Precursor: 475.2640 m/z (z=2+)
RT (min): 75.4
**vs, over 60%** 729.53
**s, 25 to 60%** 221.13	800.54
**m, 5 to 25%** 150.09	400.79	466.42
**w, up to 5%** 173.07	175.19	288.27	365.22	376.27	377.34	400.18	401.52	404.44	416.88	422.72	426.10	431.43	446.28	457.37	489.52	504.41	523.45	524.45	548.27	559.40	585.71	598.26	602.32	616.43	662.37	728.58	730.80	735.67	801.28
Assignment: (tmt)-SEIGIAM
Confidence: 98%
Close rivals: nothing close
Modifications: a TMT 6/10/11-plex tag on the N-terminus | Chemical formula: C38[13C]4H73N8[15N]O13S | Calculated mass: 948.5153 Da | Error: -2.0 ppm | Share of listed intensity explained: 78% | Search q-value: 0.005 | Source protein: Sarcoplasmic/endoplasmic reticulum calcium ATPase 2 (Atp2a2, O55143) | Protein positions: 713-719 | Species: Mus musculus | Measured neutral mass: 948.513 Da | Residues whose order the peaks leave open: S1-E2
Annotated peaks:
150.09 → y1
221.13 → y2
466.42 → parent-18^2+
504.41 → y5
559.40 → b3
598.26 → b4-18
616.43 → b4
729.53 → b5
800.54 → b6

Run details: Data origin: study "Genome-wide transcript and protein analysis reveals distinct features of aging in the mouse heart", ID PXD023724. This sample is of Mus musculus origin. Cleavage enzyme: trypsin. Which instrument and fragmentation? Orbitrap Fusion and CID. Fragments were measured at unit resolution, so match them within 0.5 m/z.